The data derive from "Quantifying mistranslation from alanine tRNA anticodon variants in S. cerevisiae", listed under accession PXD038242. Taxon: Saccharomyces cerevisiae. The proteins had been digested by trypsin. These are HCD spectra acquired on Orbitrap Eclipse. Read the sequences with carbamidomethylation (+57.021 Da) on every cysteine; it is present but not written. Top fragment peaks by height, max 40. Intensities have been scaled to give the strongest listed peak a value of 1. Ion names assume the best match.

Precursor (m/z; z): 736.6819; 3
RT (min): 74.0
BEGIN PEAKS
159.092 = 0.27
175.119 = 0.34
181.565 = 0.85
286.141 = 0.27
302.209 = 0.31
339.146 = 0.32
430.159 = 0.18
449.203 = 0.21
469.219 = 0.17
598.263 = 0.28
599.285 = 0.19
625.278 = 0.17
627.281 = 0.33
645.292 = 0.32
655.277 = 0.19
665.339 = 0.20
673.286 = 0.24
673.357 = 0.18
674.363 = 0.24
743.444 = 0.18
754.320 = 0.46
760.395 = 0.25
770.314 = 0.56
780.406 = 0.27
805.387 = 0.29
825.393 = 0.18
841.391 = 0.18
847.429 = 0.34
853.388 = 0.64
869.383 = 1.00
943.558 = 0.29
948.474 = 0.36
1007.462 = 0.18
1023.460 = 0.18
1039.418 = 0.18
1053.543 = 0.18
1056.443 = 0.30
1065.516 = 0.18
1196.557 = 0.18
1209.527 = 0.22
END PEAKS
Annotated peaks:
y9 948.474
y1 175.119
y8 847.429
imm(W) 159.092
y7 760.395
y6 673.357
b4 430.159
Match: (ac)-SANDFK(ac)PETWTSSANEALR
Estimated confidence: 90%
Matched intensity: 16% | Precursor neutral mass: 2207.024 Da | Residues the ladder does not order: S1-D4, F5-W10, A14-L18